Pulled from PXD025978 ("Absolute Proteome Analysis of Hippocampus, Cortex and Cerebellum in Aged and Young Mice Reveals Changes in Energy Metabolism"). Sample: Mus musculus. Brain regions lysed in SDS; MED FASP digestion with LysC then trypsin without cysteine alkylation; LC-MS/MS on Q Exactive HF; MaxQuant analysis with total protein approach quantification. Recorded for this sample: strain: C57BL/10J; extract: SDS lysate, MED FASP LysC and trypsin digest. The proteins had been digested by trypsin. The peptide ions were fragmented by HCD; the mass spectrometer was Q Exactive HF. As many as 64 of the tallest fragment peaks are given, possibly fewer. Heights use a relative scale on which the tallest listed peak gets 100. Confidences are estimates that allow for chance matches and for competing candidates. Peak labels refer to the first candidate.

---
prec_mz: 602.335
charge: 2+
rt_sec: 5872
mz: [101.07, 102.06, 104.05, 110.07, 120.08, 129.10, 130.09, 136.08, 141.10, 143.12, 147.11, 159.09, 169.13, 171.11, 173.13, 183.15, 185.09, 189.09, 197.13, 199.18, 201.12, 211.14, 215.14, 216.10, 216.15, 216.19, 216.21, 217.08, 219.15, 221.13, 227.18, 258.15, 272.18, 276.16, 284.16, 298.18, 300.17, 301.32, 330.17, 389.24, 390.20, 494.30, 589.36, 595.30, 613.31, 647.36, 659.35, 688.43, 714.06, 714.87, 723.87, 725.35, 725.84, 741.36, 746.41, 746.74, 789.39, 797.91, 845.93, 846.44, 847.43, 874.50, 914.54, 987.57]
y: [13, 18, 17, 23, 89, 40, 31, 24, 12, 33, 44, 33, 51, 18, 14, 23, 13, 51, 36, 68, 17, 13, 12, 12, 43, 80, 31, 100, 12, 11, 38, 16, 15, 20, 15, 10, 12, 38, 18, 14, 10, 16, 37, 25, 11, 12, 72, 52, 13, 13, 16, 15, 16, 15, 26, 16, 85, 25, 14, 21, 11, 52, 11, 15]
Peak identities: 102.06 = imm E; 129.10 = y1-H2O; 130.09 = y1-NH3; 147.11 = y1; 159.09 = imm W; 189.09 = a2; 217.08 = b2; 258.15 = y2-H2O; 276.16 = y2; 330.17 = b3; 389.24 = y3; 494.30 = y8^2; 589.36 = y5; 688.43 = y6; 874.50 = y7
Peptide call: SELWVSLIEK
P(correct): 99%
Next best: n/a
Modifications: none; Chemical formula: C56H90N12O17; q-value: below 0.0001; Protein: Calpain-7 (Capn7, Q9R1S8); Location: 368-377; Order taken from the database: S1-E2, S6-L7